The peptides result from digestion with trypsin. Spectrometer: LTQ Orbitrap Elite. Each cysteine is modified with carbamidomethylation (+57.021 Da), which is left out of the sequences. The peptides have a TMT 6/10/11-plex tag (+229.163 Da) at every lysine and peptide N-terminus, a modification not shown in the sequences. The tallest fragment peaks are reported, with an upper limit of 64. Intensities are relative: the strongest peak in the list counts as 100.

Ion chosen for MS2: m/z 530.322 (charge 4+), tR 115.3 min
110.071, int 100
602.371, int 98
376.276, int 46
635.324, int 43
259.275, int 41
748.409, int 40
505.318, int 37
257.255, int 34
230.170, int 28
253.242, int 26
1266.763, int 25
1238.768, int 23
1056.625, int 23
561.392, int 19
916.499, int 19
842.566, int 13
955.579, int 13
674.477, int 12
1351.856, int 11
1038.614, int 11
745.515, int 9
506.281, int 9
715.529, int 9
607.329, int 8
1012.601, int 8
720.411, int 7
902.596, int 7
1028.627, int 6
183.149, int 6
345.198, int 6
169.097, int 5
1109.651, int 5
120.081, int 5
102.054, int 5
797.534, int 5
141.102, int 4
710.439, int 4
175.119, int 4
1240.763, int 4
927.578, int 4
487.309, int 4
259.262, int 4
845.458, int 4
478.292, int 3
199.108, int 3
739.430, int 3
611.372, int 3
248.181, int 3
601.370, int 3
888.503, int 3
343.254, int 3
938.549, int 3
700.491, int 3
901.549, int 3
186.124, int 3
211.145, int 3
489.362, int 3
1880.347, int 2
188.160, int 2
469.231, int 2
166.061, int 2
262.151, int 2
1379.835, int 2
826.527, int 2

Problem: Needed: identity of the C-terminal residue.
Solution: K = lysine.

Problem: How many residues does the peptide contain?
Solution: It contains 14 residues.

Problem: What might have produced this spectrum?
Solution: LREVVETPLLHPEK
Posterior probability: 99%

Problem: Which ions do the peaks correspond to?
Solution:
- immonium E, 102.054
- immonium H, 110.071
- PL-28 internal, 183.149
- TP internal, 199.108
- PL internal, 211.145
- tag ion, 230.170
- b1, 343.254
- y1, 376.276
- b6^2, 478.292
- y2-18, 487.309
- y2, 505.318
- y3, 602.371
- b3-17, 611.372
- b4-17, 710.439
- y4, 739.430
- b5, 826.527
- a6, 927.578
- b6-17, 938.549
- b6, 955.579
- a7, 1028.627
- b7-18, 1038.614
- b7, 1056.625
- a9, 1238.768
- b9, 1266.763
- a10, 1351.856
- b10, 1379.835

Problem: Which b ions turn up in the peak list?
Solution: b1, b5, b6, b7, b9 and b10.

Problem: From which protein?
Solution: 26S proteasome regulatory subunit 7 (MGAL_10B022921, A0A8B6D816), residues 189 to 202.